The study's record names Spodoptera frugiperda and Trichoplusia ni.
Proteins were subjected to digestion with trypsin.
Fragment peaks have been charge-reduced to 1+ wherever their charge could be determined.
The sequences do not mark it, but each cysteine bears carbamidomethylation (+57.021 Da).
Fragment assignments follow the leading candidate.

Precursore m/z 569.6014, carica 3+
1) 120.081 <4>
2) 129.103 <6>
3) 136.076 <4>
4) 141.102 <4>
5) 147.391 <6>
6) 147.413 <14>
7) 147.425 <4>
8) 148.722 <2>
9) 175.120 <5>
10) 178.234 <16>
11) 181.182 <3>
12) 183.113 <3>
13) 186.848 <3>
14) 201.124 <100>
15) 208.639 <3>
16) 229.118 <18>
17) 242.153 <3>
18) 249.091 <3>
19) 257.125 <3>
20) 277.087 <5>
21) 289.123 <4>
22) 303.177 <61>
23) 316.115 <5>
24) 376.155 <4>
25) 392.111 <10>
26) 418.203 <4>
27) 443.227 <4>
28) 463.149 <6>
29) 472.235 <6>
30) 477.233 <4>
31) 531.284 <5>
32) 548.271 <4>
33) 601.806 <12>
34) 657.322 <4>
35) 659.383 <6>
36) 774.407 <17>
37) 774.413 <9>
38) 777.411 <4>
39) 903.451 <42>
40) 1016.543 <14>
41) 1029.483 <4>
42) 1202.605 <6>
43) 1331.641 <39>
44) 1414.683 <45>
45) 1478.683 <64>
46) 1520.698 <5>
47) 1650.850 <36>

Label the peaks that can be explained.
175.120: y1 | 201.124: a2 | 229.118: b2 | 249.091: internal M[+15.9949]E-CO | 277.087: internal M[+15.9949]E | 303.177: y2 | 316.115: internal EDA | 376.155: b3 | 392.111: internal M[+15.9949]ED | 418.203: y3 | 443.227: y7-H2O 2+ | 463.149: internal M[+15.9949]EDA | 531.284: y4 | 548.271: prec-CH4SO 3+ | 601.806: y10 2+ | 657.322: y11-H2O 2+ | 659.383: y5 | 774.413: y6 | 903.451: y7 | 1016.543: y8 | 1202.605: y10 | 1331.641: y11 | 1414.683: y12-CH4SO | 1478.683: y12

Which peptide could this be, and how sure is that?
DIM[+15.9949]EDAIEDKLDQR
Match confidence: confident

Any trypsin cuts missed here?
n = 1; after K10.

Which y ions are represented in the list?
y1, y2, y3, y4, y5, y6, y7, y8, y10, y11 and y12.

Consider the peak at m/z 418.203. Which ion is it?
What appears at m/z 418.203 is y3, namely the last 3 residues (DQR), charge 1+.